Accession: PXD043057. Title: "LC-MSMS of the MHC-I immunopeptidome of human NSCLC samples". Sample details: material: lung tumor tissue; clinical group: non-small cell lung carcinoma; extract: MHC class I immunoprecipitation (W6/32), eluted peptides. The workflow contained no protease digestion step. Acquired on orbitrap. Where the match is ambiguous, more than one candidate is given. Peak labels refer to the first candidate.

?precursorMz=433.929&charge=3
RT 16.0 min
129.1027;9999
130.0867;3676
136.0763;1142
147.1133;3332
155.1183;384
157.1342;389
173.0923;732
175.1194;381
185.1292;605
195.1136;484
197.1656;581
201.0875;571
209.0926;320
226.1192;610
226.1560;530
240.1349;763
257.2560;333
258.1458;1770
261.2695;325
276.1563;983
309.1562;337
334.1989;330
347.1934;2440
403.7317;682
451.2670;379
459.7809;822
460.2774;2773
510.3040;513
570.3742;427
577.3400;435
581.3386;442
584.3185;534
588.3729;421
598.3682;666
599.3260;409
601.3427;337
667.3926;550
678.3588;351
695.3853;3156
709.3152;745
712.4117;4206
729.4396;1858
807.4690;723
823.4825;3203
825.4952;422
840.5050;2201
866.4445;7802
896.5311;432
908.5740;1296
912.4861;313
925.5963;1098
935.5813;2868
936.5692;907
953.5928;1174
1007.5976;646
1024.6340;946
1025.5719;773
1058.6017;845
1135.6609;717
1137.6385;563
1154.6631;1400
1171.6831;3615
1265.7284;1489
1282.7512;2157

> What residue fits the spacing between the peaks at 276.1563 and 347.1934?
A difference of 71.0371 is observed; it matches alanine (A), residue mass 71.0371.

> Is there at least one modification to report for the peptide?
No, none to report.

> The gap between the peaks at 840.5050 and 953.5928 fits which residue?
The match is leucine or isoleucine (L/I): gap 113.0878, residue mass 113.0841.

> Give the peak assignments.
y1-18	129.10
y1-17	130.09
y1	147.11
internal LA-28	157.13
internal EA-28	173.09
internal LA	185.13
internal EA	201.09
y2-18	258.15
y2	276.16
y3	347.19
y4	460.28
b4-17	510.30
a5	570.37
b10^2	577.34
b5-17	581.34
y5	588.37
b5	598.37
b6-17	695.39
b6	712.41
b7-17	823.48
b7	840.51
a8	925.60
b8-18	935.58
b8-17	936.57
b8	953.59
b9-17	1007.60
b9	1024.63
y9	1058.60
b10-18	1135.66
y10-17	1154.66
y10	1171.68

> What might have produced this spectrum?
* KIREANKLAEK (very high)

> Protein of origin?
Pescadillo homolog (PES1, O00541), residues 558 to 568.

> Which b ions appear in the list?
b5, b6, b7, b8, b9 and b10.

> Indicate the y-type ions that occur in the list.
y1, y2, y3, y4, y5, y9 and y10.

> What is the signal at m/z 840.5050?
m/z 840.5050, ion b7, the first 7 residues (KIREANK), charge 1+.